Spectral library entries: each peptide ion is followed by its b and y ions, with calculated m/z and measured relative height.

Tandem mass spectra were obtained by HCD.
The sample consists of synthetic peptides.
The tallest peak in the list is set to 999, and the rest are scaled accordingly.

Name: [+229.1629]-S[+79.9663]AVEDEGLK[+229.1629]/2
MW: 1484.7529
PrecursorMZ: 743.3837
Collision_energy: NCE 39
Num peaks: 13
376.276 999 y1
397.169 290 b1
468.206 30 b2
489.360 160 y2
546.381 579 y3
567.274 100 b3
675.424 549 y4
696.317 30 b4
790.451 230 y5
811.344 40 b5
919.493 230 y6
1018.562 90 y7
1089.599 100 y8

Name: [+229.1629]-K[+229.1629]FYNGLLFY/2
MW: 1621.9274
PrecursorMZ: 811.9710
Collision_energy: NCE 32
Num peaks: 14
182.081 20 y1
329.150 100 y2
506.305 80 b4(2+)
534.816 440 b5(2+)
587.428 50 b1
591.358 999 b6(2+)
647.900 879 b7(2+)
721.434 200 b8(2+)
734.497 30 b2
897.560 20 b3
1011.603 50 b4
1068.624 70 b5
1181.708 150 b6
1294.792 80 b7

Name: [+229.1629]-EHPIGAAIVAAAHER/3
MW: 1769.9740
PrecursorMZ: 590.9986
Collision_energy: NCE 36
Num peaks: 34
175.119 190 y1
221.114 10 y3(2+)
248.639 80 b2(2+)
256.632 10 y4(2+)
292.151 30 y5(2+)
297.166 80 b3(2+)
304.162 40 y2
327.670 50 y6(2+)
353.708 150 b4(2+)
359.213 160 b1
377.204 30 y7(2+)
382.219 619 b5(2+)
417.737 899 b6(2+)
441.220 70 y3
453.256 879 b7(2+)
496.272 999 b2
509.798 100 b8(2+)
512.258 130 y4
559.332 40 b9(2+)
583.295 270 y5
593.324 20 b3
594.851 10 b10(2+)
654.332 589 y6
706.409 50 b4
753.400 569 y7
763.430 40 b5
834.467 70 b6
866.484 170 y8
905.504 130 b7
937.521 100 y9
1008.559 40 y10
1018.588 30 b8
1065.580 200 y11
1178.664 20 y12

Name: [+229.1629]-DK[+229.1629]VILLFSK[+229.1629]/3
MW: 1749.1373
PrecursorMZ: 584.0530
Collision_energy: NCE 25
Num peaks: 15
345.197 80 b1
351.731 70 b2(2+)
376.276 110 y1
401.265 170 b3(2+)
457.807 739 b4(2+)
463.308 340 y2
514.349 799 b5(2+)
570.891 999 b6(2+)
610.376 470 y3
644.426 490 b7(2+)
687.942 140 b8(2+)
703.481 130 y8(2+)
723.460 320 y4
836.544 340 y5
949.628 70 y6

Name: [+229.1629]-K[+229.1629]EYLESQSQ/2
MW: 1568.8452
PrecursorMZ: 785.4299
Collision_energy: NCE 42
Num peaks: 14
147.076 420 y1
234.108 390 y2
362.167 10 y3
496.813 549 b4(2+)
561.334 999 b5(2+)
587.428 270 b1
604.850 340 b6(2+)
668.879 130 b7(2+)
712.395 30 b8(2+)
716.471 330 b2
879.534 290 b3
992.618 150 b4
1121.661 160 b5
1208.693 50 b6

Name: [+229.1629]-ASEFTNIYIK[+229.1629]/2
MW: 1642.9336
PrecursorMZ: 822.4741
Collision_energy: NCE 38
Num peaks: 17
301.207 430 b1
376.276 999 y1
388.239 280 b2
489.360 420 y2
517.282 589 b3
652.423 490 y3
664.350 310 b4
765.398 200 b5
765.507 90 y4
879.441 629 b6
980.598 100 y6
992.525 330 b7
1127.666 70 y7
1155.588 200 b8
1256.709 30 y8
1268.672 70 b9
1343.741 50 y9

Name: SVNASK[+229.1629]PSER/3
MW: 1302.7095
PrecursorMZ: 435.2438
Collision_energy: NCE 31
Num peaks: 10
175.119 120 y1
187.108 120 b2
244.627 10 y4(2+)
301.151 40 b3
423.256 50 y5(2+)
466.772 200 y6(2+)
488.246 250 y4
502.290 230 y7(2+)
559.312 999 y8(2+)
565.306 20 b9(2+)

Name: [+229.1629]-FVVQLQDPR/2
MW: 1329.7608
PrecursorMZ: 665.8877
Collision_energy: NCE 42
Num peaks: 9
175.119 280 y1
272.172 999 y2
377.239 230 b1
476.307 230 b2
575.375 150 b3
703.434 160 b4
816.518 40 b5
944.577 20 b6
1059.604 50 b7

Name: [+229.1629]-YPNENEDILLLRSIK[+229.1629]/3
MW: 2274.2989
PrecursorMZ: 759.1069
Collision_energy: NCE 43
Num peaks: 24
376.276 699 y1
393.234 999 b1
423.292 50 y5(2+)
489.360 230 y2
490.286 40 b2
536.376 50 y7(2+)
576.392 440 y3
592.918 190 y8(2+)
604.329 260 b3
650.432 120 y9(2+)
714.953 30 y10(2+)
732.493 60 y4
733.372 230 b4
845.577 60 y5
847.415 120 b5
893.517 30 y13(2+)
942.044 60 y14(2+)
958.661 60 y6
976.457 50 b6
1071.745 80 y7
1091.484 559 b7
1184.829 100 y8
1204.568 100 b8
1299.856 50 y9

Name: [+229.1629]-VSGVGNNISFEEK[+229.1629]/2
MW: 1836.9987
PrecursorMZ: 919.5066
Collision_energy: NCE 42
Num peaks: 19
329.239 959 b1
376.276 869 y1
416.271 589 b2
473.292 999 b3
505.318 460 y2
572.361 490 b4
629.382 330 b5
634.361 240 y3
743.425 400 b6
781.429 250 y4
857.468 639 b7
868.461 380 y5
970.552 130 b8
981.545 80 y6
1057.584 100 b9
1095.588 70 y7
1204.652 30 b10
1209.631 40 y8
1266.653 60 y9